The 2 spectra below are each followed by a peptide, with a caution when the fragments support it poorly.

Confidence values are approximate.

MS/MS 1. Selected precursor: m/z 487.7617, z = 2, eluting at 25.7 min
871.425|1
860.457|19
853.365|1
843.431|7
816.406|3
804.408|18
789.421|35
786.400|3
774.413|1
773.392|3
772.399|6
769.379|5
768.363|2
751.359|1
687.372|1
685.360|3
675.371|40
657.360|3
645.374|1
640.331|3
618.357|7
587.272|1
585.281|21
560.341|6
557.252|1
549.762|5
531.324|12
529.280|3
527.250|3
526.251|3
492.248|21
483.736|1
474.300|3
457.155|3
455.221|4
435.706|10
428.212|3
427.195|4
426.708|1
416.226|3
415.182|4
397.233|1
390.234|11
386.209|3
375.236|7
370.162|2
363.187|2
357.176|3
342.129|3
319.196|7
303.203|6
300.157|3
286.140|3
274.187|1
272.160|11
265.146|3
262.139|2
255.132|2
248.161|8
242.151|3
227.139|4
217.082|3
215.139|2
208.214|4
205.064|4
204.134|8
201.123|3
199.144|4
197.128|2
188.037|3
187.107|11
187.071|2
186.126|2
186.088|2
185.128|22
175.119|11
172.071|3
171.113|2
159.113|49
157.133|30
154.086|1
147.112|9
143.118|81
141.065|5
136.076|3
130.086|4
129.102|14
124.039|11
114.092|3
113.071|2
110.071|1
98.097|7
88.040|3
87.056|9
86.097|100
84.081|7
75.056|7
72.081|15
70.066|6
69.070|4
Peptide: [+57.0215]-IEDAVAATK, likely
Fragment ions:
72.081 Imm-V
84.081 Imm-K-NH3
86.097 Imm-L/I
88.040 Imm-D
129.102 y1-H2O+
130.086 y1-NH3+
143.118 a1+
147.112 y1+
171.113 b1+
187.071 internal DA
187.107 y4-NH3++
242.151 internal AVA
248.161 y2+
272.160 a2+
286.140 internal DAV
300.157 b2+
319.196 y3+
357.176 internal DAVA
390.234 y4+
415.182 b3+
560.341 y6+
585.281 b5+
657.360 y7-H2O+
675.371 y7+
786.400 y8-H2O+
804.408 y8+

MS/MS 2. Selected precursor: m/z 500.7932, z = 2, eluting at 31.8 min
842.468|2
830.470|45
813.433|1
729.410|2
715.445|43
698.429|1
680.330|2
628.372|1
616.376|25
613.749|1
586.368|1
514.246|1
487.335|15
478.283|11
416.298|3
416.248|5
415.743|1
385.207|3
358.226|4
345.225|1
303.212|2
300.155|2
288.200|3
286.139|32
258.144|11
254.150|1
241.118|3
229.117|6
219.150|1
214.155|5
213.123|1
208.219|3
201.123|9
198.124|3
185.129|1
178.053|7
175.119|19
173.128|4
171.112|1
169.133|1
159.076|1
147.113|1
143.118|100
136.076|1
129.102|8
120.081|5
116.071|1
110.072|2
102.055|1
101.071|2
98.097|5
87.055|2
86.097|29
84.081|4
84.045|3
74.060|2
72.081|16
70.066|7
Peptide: [+57.0215]-LDVEALKR, likely
Fragment ions:
72.081 Imm-V
84.045 Imm-E-H2O
84.081 Imm-K-NH3
86.097 Imm-L/I
102.055 Imm-E
143.118 a1+
171.112 b1+
175.119 y1+
185.129 internal AL
201.123 internal VE-CO
229.117 internal VE
258.144 a2+
286.139 b2+
300.155 internal VEA
303.212 y2+
358.226 y6++
385.207 b3+
415.743 y7++
416.298 y3+
487.335 y4+
514.246 b4+
616.376 y5+
715.445 y6+
830.470 y7+

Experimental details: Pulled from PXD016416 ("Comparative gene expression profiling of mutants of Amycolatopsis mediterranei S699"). Sample source (organism): Amycolatopsis mediterranei S699. Conditions of this sample: material: cells. Digestion of the proteins employed trypsin. Mass spectrometer: Q Exactive.